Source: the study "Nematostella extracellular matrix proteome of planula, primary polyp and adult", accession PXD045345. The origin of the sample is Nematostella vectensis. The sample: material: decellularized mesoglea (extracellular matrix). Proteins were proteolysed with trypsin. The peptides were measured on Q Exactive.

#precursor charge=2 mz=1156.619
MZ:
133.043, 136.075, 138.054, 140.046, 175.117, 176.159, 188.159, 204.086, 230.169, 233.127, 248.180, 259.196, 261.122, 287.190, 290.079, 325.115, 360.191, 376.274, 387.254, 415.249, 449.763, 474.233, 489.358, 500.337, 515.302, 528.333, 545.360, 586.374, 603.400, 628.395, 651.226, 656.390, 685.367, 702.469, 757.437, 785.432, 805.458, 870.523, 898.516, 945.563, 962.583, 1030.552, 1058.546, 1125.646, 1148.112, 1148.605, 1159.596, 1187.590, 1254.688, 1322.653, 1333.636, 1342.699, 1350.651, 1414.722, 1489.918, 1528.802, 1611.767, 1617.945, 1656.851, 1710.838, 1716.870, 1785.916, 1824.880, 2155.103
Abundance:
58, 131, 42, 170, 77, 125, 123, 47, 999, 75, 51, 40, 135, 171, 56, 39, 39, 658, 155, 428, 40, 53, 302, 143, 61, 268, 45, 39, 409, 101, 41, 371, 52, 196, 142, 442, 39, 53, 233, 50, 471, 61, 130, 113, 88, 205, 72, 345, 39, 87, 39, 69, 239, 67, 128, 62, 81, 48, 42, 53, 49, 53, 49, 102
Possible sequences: {"(tmt)-GQLQELC(cam)EYPYVNLK(tmt)": "99%"}
Formula: C99[13C]8H168N22[15N]2O30S
Calculated mass: 2311.2288 Da
Intensity explained: 82%
From protein: Nuclear pore complex protein Nup160 (NEMVEDRAFT_v1g178238, A7RI66)
Location: 156-170
Protein's organism: Nematostella vectensis
Assigned peaks:
133.04 immonium C(cam)
136.08 immonium Y
230.17 cleaved tag
233.13 int. YP-CO
259.20 a1
261.12 int. YP
287.19 b1
290.08 int. C(cam)E
360.19 int. PYV
376.27 y1
387.25 a2
415.25 b2
474.23 int. PYVN
489.36 y2
500.34 a3
528.33 b3
586.37 y3-NH3
603.40 y3
628.40 a4
656.39 b4
702.47 y4
757.44 a5
785.43 b5
870.52 a6
898.52 b6
945.56 y6-NH3
962.58 y6
1030.55 a7
1058.55 b7
1125.65 y7
1148.11 precursor-NH3 2+
1148.61 precursor-NH3 2+ isotope
1159.60 a8
1187.59 b8
1254.69 y8
1322.65 a9
1333.64 b9-NH3
1350.65 b9
1414.72 y9
1656.85 y11